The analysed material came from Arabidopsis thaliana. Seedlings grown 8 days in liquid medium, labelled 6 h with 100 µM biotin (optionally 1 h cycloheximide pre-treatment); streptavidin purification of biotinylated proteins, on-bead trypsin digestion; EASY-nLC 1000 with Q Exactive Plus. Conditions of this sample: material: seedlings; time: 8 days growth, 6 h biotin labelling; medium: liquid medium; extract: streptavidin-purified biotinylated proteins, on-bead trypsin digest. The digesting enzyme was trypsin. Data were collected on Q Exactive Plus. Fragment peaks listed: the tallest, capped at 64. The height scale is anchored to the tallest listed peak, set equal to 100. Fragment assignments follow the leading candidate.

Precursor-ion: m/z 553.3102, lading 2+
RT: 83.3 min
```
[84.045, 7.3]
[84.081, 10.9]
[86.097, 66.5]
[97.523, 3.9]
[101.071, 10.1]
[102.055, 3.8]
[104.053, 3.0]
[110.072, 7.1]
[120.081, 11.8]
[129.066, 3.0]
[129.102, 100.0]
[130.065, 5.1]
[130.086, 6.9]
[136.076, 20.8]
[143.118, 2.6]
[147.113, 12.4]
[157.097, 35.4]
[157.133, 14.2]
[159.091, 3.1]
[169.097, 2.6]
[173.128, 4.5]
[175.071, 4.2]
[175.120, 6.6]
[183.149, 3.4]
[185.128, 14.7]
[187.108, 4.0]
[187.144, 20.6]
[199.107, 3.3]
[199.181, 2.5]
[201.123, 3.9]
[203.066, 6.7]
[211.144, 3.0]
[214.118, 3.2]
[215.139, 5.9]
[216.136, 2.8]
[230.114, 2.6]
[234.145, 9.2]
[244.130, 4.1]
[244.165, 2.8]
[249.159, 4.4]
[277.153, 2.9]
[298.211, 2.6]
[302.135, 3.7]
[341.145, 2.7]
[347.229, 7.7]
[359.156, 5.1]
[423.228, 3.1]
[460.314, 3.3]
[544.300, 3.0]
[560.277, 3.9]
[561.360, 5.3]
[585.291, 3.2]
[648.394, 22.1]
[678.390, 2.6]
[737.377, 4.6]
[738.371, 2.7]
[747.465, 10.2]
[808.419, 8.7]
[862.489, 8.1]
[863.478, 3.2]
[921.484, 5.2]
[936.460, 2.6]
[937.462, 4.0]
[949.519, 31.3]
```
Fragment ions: 147.113 (y_1 +K) | 234.145 (y_2 +S) | 347.229 (y_3 +L) | 460.314 (y_4 +I) | 561.360 (y_5 +T) | 648.394 (y_6 +S) | 747.465 (y_7 +V) | 862.489 (y_8 +D) | 949.519 (y_9 +S) | 157.097 (b_2 +GV) | 244.130 (b_3 +S) | 359.156 (b_4 +D) | 130.086 (y_1-NH3) | 341.145 (b_4-H2O) | 129.102 (a_2) | 216.136 (a_3) | 544.300 (precursor-H2O²⁺) | 169.097 (int(VS-H2O)) | 173.128 (int(LS-CO)) | 175.071 (int(SD-CO)) | 187.108 (int(VS)) | 187.144 (int(TI-CO)) | 201.123 (int(LS)) | 203.066 (int(SD)) | 215.139 (int(TI)) | 302.135 (int(VSD)) | 84.081 (immonium K-NH3) | 86.097 (immonium L/I)
Leading candidate: GVSDVSTILSK
How sure: very strong, 99%
PTMs: none | Calculated mass: 1104.6027 Da | Precursor error: +2.9 ppm